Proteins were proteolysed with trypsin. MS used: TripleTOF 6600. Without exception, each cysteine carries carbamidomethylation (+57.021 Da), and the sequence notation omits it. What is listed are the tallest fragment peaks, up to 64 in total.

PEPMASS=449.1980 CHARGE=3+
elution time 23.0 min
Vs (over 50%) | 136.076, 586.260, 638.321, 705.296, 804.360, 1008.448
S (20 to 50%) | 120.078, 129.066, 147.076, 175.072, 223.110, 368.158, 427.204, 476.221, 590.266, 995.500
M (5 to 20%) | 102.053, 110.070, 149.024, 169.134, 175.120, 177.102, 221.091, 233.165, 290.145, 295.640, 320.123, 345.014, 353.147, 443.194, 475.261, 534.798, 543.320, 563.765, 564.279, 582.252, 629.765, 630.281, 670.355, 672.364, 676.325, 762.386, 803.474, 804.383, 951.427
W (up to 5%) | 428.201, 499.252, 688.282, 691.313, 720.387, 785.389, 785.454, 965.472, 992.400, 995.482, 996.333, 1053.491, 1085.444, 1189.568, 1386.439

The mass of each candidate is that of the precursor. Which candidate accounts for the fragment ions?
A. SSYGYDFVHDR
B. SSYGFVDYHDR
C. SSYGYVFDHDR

Pick B, SSYGFVDYHDR. How many b and y ions does each candidate match? 8 for A, 13 for B and 9 for C.

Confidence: 99%
What each peak is: immonium H = 110.070 | immonium F = 120.078 | immonium Y = 136.076 | a(2) = 147.076 | b(2) = 175.072 | y(1) = 175.120 | int. YG = 221.091 | y(2) = 290.145 | y(4) 2+ = 295.640 | b(3)-H2O = 320.123 | y(5) 2+ = 353.147 | int. YGF = 368.158 | y(3) = 427.204 | p-H2O 3+ = 443.194 | y(7) 2+ = 476.221 | y(9) 2+ = 586.260 | y(4) = 590.266 | y(5) = 705.296 | y(6) = 804.360 | y(7) = 951.427 | y(8) = 1008.448